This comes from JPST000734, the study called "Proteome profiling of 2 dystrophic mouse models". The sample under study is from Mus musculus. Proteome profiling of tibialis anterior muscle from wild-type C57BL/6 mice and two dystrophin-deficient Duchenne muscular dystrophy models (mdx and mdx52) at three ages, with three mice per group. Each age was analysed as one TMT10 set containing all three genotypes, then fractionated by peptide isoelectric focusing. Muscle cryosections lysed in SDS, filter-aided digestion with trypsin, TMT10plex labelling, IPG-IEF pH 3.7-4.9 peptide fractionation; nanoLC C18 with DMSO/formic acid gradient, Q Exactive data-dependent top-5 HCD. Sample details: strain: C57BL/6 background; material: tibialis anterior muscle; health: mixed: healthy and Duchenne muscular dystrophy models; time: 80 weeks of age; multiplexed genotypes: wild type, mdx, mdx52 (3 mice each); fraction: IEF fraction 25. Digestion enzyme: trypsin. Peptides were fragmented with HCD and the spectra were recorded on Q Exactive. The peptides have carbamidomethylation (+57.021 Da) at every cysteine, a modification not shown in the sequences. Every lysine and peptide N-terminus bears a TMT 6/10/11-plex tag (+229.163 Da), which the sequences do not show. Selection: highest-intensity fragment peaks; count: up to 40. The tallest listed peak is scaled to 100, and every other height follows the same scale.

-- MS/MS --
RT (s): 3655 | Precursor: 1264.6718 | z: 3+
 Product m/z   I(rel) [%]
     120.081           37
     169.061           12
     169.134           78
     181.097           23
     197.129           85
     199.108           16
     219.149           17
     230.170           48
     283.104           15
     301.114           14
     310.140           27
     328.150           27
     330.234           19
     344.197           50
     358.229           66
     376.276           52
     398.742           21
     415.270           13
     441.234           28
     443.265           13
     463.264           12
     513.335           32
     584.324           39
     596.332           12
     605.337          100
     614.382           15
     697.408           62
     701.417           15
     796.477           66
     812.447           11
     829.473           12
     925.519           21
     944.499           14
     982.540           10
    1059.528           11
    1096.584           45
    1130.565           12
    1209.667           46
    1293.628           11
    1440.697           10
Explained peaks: [(376.276, "y1"), (513.335, "y2"), (614.382, "y3"), (701.417, "y4"), (829.473, "y5"), (944.499, "y6"), (1059.528, "y7"), (1130.565, "y8"), (1293.628, "y9"), (1440.697, "y10"), (358.229, "b1"), (584.324, "b3"), (697.408, "b4"), (796.477, "b5"), (925.519, "b6"), (982.540, "b7"), (1096.584, "b8"), (1209.667, "b9"), (812.447, "y5-NH3"), (330.234, "a1"), (169.134, "internal-PV-CO"), (181.097, "internal-PT-H2O"), (197.129, "internal-PV"), (199.108, "internal-PT"), (283.104, "internal-EGN-H2O"), (301.114, "internal-EGN"), (310.140, "internal-PTE-H2O"), (328.150, "internal-PTE"), (344.197, "internal-PVF"), (441.234, "internal-PTEL"), (443.265, "internal-PVFV"), (120.081, "Imm-F"), (230.170, "tag ion")]
Shortlist: {"QPELVEGNLPVFVFPTELIFYADDQSTHK": "confident, 99%"}
PTMs: only the fixed ones
Elemental formula: C171[13C]8H269N37[15N]2O51
Calculated monoisotopic mass: 3790.9864 Da
Precursor mass error: +1.9 ppm
Intensity explained: 85%
Bond coverage: 18 of 28
From protein: Motile sperm domain-containing protein 1 (Mospd1, Q8VEL0)
Stretches of unproven order: P2-E3, P10-I19